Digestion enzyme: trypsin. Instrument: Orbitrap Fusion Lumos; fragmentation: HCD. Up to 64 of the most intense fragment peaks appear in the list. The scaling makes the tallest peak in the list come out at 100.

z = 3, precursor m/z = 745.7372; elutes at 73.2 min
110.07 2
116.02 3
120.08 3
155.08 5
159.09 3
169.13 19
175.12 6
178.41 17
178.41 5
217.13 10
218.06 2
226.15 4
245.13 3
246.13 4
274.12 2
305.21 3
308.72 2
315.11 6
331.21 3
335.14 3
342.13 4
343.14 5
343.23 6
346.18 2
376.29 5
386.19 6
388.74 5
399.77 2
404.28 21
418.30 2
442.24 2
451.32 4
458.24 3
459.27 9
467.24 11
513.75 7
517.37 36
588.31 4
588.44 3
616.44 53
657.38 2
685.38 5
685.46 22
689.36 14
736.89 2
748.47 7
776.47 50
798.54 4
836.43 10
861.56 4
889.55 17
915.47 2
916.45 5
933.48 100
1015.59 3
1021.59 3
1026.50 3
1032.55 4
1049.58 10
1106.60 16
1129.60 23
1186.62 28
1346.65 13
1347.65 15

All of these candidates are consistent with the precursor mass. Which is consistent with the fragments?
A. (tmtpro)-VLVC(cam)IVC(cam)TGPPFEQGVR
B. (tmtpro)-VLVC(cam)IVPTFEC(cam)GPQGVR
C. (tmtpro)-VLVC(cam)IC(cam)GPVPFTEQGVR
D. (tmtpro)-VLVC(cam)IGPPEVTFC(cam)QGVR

Answer C: (tmtpro)-VLVC(cam)IC(cam)GPVPFTEQGVR. Count of matched b and y ions: 11 for A, 10 for B, 19 for C and 10 for D.

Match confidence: 99%
Labelled peaks: y8 933.48 | b3 616.44 | b4 776.47 | b2 517.37 | y11 1186.62 | y10 1129.60 | b1 404.28 | b5 889.55 | b7 1106.60 | y12 iso1 1347.65 | y6 689.36 | y12 1346.65 | y8^2 467.24 | y7 836.43 | int. PF-CO 217.13 | b6 1049.58 | y4 459.27 | a4 748.47 | y1 175.12 | int. C(cam)GP 315.11 | int. GP 155.08 | a1 376.29 | y5 588.31 | int. C(cam)I-CO 246.13 | y9 1032.55 | a5 861.56 | intact tag 305.21 | imm(F) 120.08 | a3 588.44 | y8-H2O^2 458.24 | a6 1021.59 | int. PF 245.13 | y3 331.21 | int. C(cam)I 274.12 | y4-NH3 442.24 | int. PFT 346.18 | y8-H2O 915.47 | int. C(cam)G 218.06